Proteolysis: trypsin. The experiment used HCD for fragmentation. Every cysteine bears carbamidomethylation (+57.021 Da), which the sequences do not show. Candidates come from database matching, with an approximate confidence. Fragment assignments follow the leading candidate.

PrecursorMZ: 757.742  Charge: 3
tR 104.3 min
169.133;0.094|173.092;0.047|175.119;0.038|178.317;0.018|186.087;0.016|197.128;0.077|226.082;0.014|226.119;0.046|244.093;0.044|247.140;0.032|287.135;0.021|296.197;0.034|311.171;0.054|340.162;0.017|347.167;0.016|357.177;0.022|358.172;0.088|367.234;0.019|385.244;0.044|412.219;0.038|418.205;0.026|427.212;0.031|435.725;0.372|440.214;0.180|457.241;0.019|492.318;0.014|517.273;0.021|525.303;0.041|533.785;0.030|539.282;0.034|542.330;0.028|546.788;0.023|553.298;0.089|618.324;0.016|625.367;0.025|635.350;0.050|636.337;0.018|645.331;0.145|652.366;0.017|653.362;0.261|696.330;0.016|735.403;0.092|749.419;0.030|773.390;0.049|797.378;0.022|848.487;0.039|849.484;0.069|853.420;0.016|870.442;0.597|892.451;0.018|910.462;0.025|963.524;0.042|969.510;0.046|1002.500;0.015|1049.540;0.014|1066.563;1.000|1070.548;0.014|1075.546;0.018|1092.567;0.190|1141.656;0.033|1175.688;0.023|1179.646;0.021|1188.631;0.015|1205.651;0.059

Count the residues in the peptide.
It contains 23 residues.

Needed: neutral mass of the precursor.
2270.204 Da, calculated as (m/z − 1.00728) × 3.

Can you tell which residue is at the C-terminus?
That is arginine (R).

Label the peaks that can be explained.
{"int. PV-CO": 169.133, "b2": 173.092, "y1": 175.119, "int. GQ": 186.087, "int. PV": 197.128, "int. NE-H2O": 226.082, "int. QP": 226.119, "int. NE": 244.093, "int. TGQ": 287.135, "int. PVV": 296.197, "int. PVN": 311.171, "b4-H2O": 340.162, "y3": 347.167, "int. NEI": 357.177, "b4": 358.172, "y4": 418.205, "y9-NH3^2": 427.212, "y9^2": 435.725, "int. PVNE": 440.214, "int. PVVPV": 492.318, "y5": 517.273, "y11^2": 533.785, "int. PVNEI": 553.298, "a7": 625.367, "b7-H2O": 635.350, "b7-NH3": 636.337, "y7": 645.331, "b7": 653.362, "y8": 773.390, "b9": 849.484, "y9-NH3": 853.420, "y9": 870.442, "b10": 963.524, "y10": 969.510, "y11-NH3": 1049.540, "y11": 1066.563, "b11-NH3": 1075.546, "b11": 1092.567, "y12": 1179.646, "b12-NH3": 1188.631, "b12": 1205.651}

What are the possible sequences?
ATGQPVVPVNEIPVPQGAVAGDR
Probability correct: 98%

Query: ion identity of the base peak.
m/z 1066.563 corresponds to y11, i.e. the last 11 residues (PVPQGAVAGDR), charge 1+.

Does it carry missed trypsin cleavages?
The peptide contains none.